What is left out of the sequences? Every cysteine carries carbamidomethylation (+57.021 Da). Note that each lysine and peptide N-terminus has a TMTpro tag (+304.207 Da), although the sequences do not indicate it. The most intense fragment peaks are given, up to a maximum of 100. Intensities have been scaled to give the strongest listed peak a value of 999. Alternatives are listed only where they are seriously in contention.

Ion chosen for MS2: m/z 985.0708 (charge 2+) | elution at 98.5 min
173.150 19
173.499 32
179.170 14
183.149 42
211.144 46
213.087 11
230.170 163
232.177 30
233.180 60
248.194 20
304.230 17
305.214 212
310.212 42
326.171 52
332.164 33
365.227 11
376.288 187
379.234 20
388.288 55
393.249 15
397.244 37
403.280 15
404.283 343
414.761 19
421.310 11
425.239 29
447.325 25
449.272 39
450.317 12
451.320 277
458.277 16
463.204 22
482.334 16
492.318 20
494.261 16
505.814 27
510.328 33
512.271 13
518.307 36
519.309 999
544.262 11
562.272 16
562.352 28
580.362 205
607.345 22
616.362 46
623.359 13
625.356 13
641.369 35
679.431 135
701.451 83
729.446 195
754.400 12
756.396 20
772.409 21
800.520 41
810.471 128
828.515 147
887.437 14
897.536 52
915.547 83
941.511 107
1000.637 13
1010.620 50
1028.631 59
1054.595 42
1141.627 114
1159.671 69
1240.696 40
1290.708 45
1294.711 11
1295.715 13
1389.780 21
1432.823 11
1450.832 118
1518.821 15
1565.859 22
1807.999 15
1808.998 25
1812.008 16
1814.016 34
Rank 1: VDPLVSLMMVEK [0.99]
Mods: only the fixed ones | Error: -0.7 ppm | Intensity explained: 81% | Backbone bonds with an ion: 11 of 11 | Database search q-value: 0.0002 | Species: Rattus norvegicus | Residues the ladder does not order: none
Fragment matches: 519.31 [b2] | 404.28 [b1] | 451.32 [y1] | 305.21 [whole tag] | 580.36 [y2] | 729.45 [b4] | 376.29 [a1] | 828.52 [b5] | 679.43 [y3] | 810.47 [y4] | 1450.83 [y10] | 1141.63 [y7] | 941.51 [y5] | 915.55 [b6] | 701.45 [a4] | 1159.67 [b8] | 1028.63 [b7] | 897.54 [b6-H2O] | 326.17 [internal DPL] | 1010.62 [b7-H2O] | 211.14 [internal PL] | 616.36 [b3] | 1290.71 [b9] | 183.15 [internal PL-CO] | 1054.60 [y6] | 310.21 [internal PLV] | 800.52 [a5] | 1240.70 [y8] | 397.24 [internal PLVS] | 641.37 [internal PLVSLM] | 510.33 [internal PLVSL] | 332.16 [internal SLM] | 425.24 [internal DPLV] | 562.35 [y2-H2O] | 1565.86 [y11] | 463.20 [internal SLMM] | 1389.78 [b10] | 1518.82 [b11] | 1000.64 [a7] | 213.09 [internal DP] | 1432.82 [y10-H2O]

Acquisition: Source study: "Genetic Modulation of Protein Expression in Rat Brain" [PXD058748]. Sample source (organism): Rattus norvegicus. Peptides were produced with trypsin as the protease. Instrument used: Orbitrap Fusion. Fragmentation used: HCD.